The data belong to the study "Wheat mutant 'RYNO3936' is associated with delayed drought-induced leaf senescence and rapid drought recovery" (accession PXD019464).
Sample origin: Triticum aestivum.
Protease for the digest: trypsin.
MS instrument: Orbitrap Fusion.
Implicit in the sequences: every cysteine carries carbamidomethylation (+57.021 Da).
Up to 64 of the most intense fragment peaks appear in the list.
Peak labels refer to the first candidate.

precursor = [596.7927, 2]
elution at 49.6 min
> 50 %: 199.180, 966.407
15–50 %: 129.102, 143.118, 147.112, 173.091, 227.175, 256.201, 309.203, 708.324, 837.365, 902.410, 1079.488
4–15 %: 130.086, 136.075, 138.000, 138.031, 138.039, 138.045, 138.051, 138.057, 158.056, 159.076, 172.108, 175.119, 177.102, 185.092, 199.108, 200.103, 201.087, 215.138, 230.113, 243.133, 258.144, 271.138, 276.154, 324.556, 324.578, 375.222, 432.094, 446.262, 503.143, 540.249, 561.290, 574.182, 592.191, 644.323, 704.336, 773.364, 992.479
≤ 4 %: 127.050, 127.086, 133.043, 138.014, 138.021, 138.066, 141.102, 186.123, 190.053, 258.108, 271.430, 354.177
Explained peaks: 147.11 = y1 +K; 276.15 = y2 +E; 375.22 = y3 +V; 446.26 = y4 +A; 561.29 = y5 +D; 708.32 = y6 +M[+15.9949]; 837.37 = y7 +E; 966.41 = y8 +E; 1079.49 = y9 +L; 540.25 = y9^2; 227.18 = b2 +IL; 129.10 = y1-18; 130.09 = y1-17; 258.14 = y2-18; 644.32 = y6-64; 773.36 = y7-64; 902.41 = y8-64; 199.18 = a2; 215.14 = int. LE-28; 243.13 = int. LE
Likeliest peptide: ILEEM[+15.9949]DAVEK, probability 0.99
Share of listed intensity explained: 58% | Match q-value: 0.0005